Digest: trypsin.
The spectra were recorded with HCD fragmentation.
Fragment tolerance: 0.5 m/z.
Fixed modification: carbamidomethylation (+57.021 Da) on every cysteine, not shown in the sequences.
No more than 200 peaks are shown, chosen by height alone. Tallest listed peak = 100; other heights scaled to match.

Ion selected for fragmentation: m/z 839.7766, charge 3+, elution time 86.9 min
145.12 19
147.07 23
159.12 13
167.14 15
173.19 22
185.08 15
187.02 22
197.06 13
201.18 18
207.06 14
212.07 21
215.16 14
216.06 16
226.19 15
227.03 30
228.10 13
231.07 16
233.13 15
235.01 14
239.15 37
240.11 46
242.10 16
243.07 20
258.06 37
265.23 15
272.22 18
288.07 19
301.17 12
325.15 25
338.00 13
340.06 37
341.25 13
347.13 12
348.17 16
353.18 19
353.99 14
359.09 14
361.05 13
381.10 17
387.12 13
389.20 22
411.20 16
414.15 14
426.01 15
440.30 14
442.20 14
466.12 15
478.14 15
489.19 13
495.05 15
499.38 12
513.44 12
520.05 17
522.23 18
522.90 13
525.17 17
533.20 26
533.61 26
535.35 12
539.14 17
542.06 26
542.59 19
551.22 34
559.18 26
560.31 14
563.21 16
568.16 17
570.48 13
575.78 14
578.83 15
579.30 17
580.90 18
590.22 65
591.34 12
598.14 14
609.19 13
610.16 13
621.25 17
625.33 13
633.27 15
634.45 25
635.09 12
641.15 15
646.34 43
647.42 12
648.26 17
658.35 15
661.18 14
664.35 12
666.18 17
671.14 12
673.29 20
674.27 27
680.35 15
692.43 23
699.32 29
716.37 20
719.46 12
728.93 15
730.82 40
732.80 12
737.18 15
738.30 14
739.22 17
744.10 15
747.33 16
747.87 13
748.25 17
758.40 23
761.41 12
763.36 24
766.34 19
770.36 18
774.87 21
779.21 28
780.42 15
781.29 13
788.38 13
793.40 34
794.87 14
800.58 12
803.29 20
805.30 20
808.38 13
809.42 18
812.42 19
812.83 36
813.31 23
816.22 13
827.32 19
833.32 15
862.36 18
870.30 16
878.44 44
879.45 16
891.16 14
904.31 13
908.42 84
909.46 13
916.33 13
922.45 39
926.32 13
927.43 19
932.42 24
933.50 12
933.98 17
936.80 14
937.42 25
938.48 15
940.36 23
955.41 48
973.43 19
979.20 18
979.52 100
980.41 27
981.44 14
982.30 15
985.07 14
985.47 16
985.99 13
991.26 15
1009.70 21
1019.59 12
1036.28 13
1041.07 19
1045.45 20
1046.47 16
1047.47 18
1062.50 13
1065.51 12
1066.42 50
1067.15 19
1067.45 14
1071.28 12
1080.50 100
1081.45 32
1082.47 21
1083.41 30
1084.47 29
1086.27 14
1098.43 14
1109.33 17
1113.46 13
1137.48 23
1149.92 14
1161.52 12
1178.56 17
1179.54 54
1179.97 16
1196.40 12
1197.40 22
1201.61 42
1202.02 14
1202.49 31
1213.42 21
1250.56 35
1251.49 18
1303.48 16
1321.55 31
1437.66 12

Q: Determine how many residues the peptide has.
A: A total of 23 residues.

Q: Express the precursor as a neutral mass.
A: It is 2516.308 Da, since (m/z − 1.00728) × 3 gives that value.

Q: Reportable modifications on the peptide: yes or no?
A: No, there is none to report.

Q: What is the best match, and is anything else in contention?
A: QKPELTEEQLAAVTADFSGLLEK, 99%

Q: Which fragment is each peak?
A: 147.07 is y1, 240.11 is b2-17, 258.06 is y2-18, 389.20 is y3, 579.30 is b5-17, 590.22 is y11(2+), 634.45 is b11(2+), 646.34 is y6, 647.42 is y6 13C, 680.35 is b6-17, 719.46 is b13(2+), 793.40 is y7, 808.38 is b7-18, 908.42 is y8, 909.46 is y8 13C, 937.42 is b8-18, 938.48 is b8-18 13C, 955.41 is b8, 979.52 is y9, 980.41 is y9 13C, 1062.50 is y10-18, 1065.51 is b9-18 or b20(2+), 1066.42 is b9-17, 1080.50 is y10, 1081.45 is y10 13C, 1083.41 is b9, 1178.56 is b10-18, 1179.54 is y11, 1250.56 is y12, 1251.49 is y12 13C, 1321.55 is y13, 1437.66 is b13

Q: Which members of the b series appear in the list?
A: b8, b9, b11 and b13.

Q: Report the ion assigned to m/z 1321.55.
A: At m/z 1321.55 the ion is y13, which denotes the last 13 residues (AAVTADFSGLLEK), charge 1+.

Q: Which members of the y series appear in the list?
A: y1, y3, y6, y7, y8, y9, y10, y11, y12 and y13.

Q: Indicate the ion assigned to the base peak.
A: That's y10 at m/z 1080.50, in other words the last 10 residues (TADFSGLLEK), charge 1+.